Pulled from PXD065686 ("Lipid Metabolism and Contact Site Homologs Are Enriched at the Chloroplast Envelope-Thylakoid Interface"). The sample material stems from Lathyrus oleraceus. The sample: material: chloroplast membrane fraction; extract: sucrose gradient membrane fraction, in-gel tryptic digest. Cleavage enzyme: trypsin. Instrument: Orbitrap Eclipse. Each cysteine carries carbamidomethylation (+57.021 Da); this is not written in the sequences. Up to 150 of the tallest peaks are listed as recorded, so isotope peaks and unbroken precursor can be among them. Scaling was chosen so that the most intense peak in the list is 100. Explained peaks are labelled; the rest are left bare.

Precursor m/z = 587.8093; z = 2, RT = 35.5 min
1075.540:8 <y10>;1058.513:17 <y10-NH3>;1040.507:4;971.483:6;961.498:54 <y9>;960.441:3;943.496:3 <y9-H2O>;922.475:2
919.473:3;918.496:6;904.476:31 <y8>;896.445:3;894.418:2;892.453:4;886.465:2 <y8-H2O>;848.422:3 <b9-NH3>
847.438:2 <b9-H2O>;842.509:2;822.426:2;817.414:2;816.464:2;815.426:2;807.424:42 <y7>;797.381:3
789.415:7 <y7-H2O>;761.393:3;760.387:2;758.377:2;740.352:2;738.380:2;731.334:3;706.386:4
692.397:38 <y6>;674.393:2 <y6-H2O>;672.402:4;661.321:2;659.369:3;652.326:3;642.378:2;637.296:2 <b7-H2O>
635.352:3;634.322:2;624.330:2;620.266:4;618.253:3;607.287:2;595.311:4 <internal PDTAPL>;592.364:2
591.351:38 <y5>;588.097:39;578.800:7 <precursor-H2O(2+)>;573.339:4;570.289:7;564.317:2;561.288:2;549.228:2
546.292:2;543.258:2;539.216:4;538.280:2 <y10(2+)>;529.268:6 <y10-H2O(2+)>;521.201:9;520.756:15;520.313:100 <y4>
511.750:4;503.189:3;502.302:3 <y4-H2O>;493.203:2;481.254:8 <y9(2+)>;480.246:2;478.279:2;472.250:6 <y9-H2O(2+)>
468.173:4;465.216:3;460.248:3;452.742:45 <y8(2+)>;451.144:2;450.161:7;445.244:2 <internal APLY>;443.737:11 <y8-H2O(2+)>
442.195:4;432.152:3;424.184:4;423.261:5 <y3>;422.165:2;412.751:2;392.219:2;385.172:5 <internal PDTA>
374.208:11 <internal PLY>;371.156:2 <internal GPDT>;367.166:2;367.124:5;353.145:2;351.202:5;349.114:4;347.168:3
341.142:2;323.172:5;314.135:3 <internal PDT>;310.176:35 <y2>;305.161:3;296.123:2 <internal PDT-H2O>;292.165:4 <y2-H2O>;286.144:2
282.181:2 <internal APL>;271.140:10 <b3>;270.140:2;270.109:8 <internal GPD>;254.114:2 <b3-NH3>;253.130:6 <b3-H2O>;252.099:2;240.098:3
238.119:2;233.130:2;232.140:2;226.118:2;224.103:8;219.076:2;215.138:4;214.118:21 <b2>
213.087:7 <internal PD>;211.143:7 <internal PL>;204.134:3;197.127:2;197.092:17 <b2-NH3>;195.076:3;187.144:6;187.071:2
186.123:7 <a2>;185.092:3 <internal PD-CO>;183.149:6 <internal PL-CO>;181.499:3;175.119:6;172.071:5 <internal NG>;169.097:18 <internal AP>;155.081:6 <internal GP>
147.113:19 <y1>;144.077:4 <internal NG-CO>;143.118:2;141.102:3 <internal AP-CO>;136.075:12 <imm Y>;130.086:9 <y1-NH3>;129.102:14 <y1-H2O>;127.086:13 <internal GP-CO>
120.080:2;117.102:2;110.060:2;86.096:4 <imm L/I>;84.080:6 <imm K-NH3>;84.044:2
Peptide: VNGPDTAPLYK, 0.99
Matched intensity: 69%
Source protein: Glutathione peroxidase (KIW84_032241, A0A9D4XV84)
Position in protein: 107-117
Neutral mass: 1173.604 Da